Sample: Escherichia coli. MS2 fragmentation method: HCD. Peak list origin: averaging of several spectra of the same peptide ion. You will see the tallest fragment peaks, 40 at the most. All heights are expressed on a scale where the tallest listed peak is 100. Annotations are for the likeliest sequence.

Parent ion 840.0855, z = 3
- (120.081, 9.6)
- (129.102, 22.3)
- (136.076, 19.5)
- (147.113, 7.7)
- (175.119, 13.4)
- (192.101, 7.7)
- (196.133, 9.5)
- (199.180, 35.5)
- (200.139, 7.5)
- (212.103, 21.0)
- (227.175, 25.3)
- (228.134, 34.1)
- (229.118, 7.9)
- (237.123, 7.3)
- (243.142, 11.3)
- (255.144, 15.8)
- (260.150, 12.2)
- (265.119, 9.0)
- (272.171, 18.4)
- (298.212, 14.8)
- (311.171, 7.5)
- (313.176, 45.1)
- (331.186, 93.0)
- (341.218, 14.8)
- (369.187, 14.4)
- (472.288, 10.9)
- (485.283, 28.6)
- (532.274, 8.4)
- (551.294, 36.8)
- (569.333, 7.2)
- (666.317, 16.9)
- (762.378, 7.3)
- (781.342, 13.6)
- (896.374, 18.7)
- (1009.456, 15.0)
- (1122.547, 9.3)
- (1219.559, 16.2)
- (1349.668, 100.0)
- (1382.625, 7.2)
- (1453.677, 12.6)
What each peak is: [(136.076, "Y immonium"), (175.119, "y_1"), (228.134, "y_4-NH3++"), (237.123, "a_2"), (255.144, "y_2-NH3"), (265.119, "b_2"), (272.171, "y_2"), (472.288, "y_4")]
Leading candidate: YTPN[+0.9840]VADATEAQIQQATKDSIPR, low, 45%